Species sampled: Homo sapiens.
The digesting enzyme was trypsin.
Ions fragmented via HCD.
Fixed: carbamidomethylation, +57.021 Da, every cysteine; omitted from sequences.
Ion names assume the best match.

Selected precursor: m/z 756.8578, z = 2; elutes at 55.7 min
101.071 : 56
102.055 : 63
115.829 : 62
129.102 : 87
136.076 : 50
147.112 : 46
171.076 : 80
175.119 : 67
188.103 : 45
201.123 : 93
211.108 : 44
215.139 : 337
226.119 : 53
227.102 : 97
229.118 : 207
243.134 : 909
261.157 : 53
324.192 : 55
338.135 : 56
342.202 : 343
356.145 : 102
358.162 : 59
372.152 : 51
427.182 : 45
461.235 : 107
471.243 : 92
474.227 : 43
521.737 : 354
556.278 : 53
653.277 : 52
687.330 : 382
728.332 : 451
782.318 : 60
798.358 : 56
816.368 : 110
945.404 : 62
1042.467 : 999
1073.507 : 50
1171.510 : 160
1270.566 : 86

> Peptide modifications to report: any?
Nope.

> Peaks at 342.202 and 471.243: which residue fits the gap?
The gap comes to 129.041. The residue that fits is glutamate (E), residue mass 129.043.

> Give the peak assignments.
147.112 y1, 261.157 y2, 461.235 y4, 687.330 y6, 816.368 y7, 1042.467 y9, 521.737 y9++, 1171.510 y10, 1270.566 y11, 243.134 b2, 342.202 b3, 471.243 b4, 129.102 y1-H2O, 798.358 y7-H2O, 324.192 b3-H2O, 215.139 a2, 201.123 int(EV-CO), 211.108 int(EV-H2O), 227.102 int(EP), 229.118 int(EV), 338.135 int(EPE-H2O), 356.145 int(EPE), 358.162 int(EVE), 427.182 int(EPEA), 653.277 int(PEEPEA), 102.055 imm E

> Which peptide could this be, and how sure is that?
* LEVEPEEPEAENK: 99%

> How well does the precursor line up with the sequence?
The m/z calculates to 756.8568, so the error is +1.3 ppm.

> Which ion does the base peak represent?
m/z 1042.467 corresponds to y9, i.e. the last 9 residues (PEEPEAENK), charge 1+.

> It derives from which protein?
Lon protease homolog, mitochondrial (LONP1, P36776), residues 220 to 232.